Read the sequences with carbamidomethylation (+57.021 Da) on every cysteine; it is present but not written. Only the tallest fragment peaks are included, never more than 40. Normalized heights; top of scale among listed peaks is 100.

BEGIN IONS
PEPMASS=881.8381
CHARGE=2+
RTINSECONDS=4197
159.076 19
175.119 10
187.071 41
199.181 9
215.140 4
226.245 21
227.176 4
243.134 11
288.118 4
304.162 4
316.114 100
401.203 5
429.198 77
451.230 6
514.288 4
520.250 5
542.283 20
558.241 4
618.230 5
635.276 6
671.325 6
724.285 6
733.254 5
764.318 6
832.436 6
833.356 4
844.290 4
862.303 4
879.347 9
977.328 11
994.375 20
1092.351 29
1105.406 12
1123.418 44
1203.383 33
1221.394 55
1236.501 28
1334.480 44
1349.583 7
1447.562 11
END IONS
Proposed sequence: DAELIEDDEDS(+79.97)FER
Chance of being right: 0.99
Close rivals: -
Modifications: phosphorylation on S11
Chemical formula: C69H104N17O35P
Calculated monoisotopic mass: 1761.6618 Da
Precursor mass error: -0.1 ppm
Neutral mass: 1761.662 Da
Interpreted peaks: {"y1": 175.12, "y2": 304.16, "y3": 451.23, "y4": 618.23, "y5": 733.25, "y6": 862.30, "y7": 977.33, "y8": 1092.35, "y9": 1221.39, "y10": 1334.48, "y11": 1447.56, "y11 2+": 724.29, "b2": 187.07, "b3": 316.11, "b4": 429.20, "b5": 542.28, "b6": 671.33, "y4-H3PO4": 520.25, "y5-H3PO4": 635.28, "y6-H3PO4": 764.32, "y6-H2O": 844.29, "y7-H3PO4": 879.35, "y8-H3PO4": 994.38, "y9-H3PO4": 1123.42, "y9-H2O": 1203.38, "y10-H3PO4": 1236.50, "y11-H3PO4": 1349.58, "a2": 159.08, "a3": 288.12, "a4": 401.20, "a5": 514.29, "int. LI-CO": 199.18, "int. EL-CO": 215.14, "int. LI": 227.18, "int. EL": 243.13}

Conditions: Species: Arabidopsis thaliana. The peptides come from proteins digested with trypsin. Mass spectrometer Q Exactive, fragmentation HCD.